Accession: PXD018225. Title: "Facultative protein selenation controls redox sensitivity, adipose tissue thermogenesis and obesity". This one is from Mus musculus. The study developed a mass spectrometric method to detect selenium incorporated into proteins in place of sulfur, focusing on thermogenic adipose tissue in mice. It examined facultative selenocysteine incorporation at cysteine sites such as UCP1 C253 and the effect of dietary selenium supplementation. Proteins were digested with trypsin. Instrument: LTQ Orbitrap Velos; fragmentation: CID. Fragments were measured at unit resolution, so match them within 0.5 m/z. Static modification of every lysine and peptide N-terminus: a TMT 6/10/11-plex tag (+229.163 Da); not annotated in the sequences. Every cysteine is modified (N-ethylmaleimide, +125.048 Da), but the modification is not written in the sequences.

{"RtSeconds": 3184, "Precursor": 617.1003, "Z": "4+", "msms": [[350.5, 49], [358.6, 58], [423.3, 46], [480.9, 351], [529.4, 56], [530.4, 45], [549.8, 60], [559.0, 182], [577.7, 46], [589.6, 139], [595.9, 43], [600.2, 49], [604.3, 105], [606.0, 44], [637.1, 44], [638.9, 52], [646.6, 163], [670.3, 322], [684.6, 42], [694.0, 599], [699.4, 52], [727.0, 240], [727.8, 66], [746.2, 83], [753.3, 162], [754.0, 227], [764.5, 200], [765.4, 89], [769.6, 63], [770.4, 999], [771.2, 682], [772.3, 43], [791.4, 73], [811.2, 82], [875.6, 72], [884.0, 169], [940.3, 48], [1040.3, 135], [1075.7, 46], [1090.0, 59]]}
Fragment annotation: y5 = 529.4; y7 +YV = 791.4; y10^2+ +CKE = 753.3; y11^2+ +D = 811.2; y12^2+ +E = 875.6; y13^2+ +E = 940.3; b3^2+ +KEE = 423.3; b4^2+ +D = 480.9; b7^3+ +CKE = 559.0; b9^3+ +YV = 646.6; b10^3+ +A = 670.3; b11^2+ +A = 1040.3; b11^3+ = 694.0; b12^3+ +V = 727.0; b2-NH3 = 699.4; b13^3+ or b6-H2O^2+ = 764.5
First choice: KEEDCKEYVAAVLR
Confidence in the match: 99%
Other candidates: -
Modifications: only the fixed ones
Formula: C101[13C]12H184N23[15N]3O32S
Mass error: +4.7 ppm
Share of listed intensity explained: 46%
Bond coverage: 9 of 13
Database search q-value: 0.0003
Observed mass: 2464.372 Da
Residues the ladder does not order: C5-E7, Y8-V9, L13-R14